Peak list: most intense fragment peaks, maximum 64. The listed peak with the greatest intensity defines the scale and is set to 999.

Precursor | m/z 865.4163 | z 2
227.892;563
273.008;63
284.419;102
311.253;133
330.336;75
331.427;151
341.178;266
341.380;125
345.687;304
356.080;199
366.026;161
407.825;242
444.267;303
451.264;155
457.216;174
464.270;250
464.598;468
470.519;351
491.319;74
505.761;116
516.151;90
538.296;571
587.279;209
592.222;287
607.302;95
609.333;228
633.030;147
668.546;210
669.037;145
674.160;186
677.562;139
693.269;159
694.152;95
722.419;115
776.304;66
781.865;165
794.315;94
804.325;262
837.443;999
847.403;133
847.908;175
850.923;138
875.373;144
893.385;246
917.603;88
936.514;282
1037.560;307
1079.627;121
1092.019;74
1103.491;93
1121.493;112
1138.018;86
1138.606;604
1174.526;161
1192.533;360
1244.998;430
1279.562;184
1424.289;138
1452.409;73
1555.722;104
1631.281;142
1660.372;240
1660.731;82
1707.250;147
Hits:
1. DFDDVTTVDLASYIR: 0.99
Formula: C76H116N18O28; Backbone bonds with an ion: 9 of 14; Organism: Bombyx mori; Measured neutral mass: 1728.818 Da
Labelled peaks: y3 451.264 | y4 538.296 | b5 592.222 | y5 609.333 | b6 693.269 | y6 722.419 | b7-H2O 776.304 | b7 794.315 | y7 837.443 | b8-H2O 875.373 | b8 893.385 | y8 936.514 | y9 1037.560 | b10-H2O 1103.491 | b10 1121.493 | y10 1138.606 | b11-H2O 1174.526 | b11 1192.533 | b12 1279.562 | b14 1555.722

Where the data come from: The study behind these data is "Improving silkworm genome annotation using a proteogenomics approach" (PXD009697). The sample originates from Bombyx mori. Proteins were digested with trypsin. Tandem mass spectra were obtained on LTQ Orbitrap.